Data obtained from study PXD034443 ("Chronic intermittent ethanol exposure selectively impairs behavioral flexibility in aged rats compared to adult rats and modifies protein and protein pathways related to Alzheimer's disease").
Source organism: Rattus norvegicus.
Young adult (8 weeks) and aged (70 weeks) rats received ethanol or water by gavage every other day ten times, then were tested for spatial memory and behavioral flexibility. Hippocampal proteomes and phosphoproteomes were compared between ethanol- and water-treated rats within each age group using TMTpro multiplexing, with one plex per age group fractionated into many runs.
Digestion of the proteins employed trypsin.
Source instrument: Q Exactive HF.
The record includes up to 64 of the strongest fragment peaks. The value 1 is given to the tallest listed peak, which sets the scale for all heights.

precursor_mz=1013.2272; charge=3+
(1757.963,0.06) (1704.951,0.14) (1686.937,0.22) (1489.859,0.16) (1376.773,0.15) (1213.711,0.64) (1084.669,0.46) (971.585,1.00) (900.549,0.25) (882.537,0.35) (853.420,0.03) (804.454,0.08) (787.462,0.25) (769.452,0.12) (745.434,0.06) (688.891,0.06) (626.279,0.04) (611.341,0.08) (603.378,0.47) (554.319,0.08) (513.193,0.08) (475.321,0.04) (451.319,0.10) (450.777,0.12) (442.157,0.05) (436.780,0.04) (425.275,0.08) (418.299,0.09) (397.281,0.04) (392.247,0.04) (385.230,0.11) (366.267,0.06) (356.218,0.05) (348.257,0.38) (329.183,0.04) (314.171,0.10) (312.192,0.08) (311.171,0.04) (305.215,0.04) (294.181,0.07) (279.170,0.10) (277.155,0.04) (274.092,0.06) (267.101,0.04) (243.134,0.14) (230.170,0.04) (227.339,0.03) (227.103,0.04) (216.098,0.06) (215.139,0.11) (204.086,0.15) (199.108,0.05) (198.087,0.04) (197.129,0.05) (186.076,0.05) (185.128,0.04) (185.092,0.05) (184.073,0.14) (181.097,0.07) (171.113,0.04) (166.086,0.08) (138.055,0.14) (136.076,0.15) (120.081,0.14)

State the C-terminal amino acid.
Phenylalanine (F)

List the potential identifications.
1) (tmtpro)-IGQPSIALEYINTAIESTPTLIELF	high

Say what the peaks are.
166.086 y1 | 279.170 y2 | 418.299 b1 | 475.321 b2 | 603.378 b3 | 787.462 b5 | 900.549 b6 | 971.585 b7 | 1084.669 b8 | 1213.711 b9 | 1376.773 b10 | 1489.859 b11 | 1704.951 b13 | 769.452 b5-H2O | 882.537 b6-H2O | 1686.937 b13-H2O | 1757.963 b14-H2O | 171.113 internal-TP-CO | 181.097 internal-TP-H2O | 185.092 internal-PS | 185.128 internal-IA | 197.129 internal-TL-H2O | 198.087 internal-NT-H2O | 199.108 internal-TP | 215.139 internal-TL | 216.098 internal-NT | 243.134 internal-LE | 277.155 internal-YI | 294.181 internal-PTL-H2O | 311.171 internal-INT-H2O | 312.192 internal-PTL | 314.171 internal-ALE | 329.183 internal-INT | 356.218 internal-LIE | 425.275 internal-PTLI | 554.319 internal-PTLIE | 611.341 internal-PSIALE | 120.081 imm F | 136.076 imm Y | 305.215 whole tag

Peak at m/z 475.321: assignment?
That peak, m/z 475.321, is b2: the first 2 residues (IG), charge 1+.